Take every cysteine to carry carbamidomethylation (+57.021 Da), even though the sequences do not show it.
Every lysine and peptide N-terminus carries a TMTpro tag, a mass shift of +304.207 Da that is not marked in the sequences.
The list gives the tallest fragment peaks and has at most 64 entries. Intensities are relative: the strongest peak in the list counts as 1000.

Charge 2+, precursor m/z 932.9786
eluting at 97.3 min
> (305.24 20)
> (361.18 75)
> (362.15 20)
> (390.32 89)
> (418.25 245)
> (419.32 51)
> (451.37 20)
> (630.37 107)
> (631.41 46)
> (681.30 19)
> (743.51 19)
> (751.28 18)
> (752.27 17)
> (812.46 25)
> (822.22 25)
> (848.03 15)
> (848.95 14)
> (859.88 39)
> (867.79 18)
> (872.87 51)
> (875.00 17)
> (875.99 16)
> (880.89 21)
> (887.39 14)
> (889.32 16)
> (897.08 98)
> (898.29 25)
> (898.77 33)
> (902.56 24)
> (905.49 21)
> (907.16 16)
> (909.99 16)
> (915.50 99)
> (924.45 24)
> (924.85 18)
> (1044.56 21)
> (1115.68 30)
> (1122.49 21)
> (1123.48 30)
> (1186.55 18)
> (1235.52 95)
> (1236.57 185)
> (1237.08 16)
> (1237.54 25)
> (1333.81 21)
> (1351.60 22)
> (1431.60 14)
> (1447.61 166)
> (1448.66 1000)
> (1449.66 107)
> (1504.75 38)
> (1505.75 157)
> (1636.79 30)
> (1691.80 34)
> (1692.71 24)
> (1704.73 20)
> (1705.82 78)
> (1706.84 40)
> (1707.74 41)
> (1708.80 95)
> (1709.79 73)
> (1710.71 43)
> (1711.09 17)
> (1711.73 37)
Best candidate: IPDLWNAAFGDGER [90%]
Modified residues: only the fixed ones; Chemical formula: C78[13C]7H126N20[15N]2O25; Calculated monoisotopic mass: 1863.9440 Da; Mass error: -0.7 ppm; Explained intensity: 25%; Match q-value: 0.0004; Protein: Membrane-associated zinc metalloprotease (KY5_5840, A0A291QH23); Precursor neutral mass: 1863.943 Da; Residues the ladder does not order: P2-D3, W5-N6, A7-D11, G12-R14
Annotated peaks:
y(3): 361.18
y(3) isotope: 362.15
a(1): 390.32
b(1): 418.25
b(1) isotope: 419.32
b(3): 630.37
b(3) isotope: 631.41
y(8): 822.22
y(10): 1122.49
y(11): 1235.52
y(13): 1447.61
b(11): 1504.75

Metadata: The sample comes from Streptomyces formicae. Sample details: material: whole-cell biomass; medium: SFM agar; time: 5 days growth. Proteins were subjected to digestion with trypsin. Setup: Orbitrap Eclipse, CID. Fragment m/z values are accurate only to about 0.5.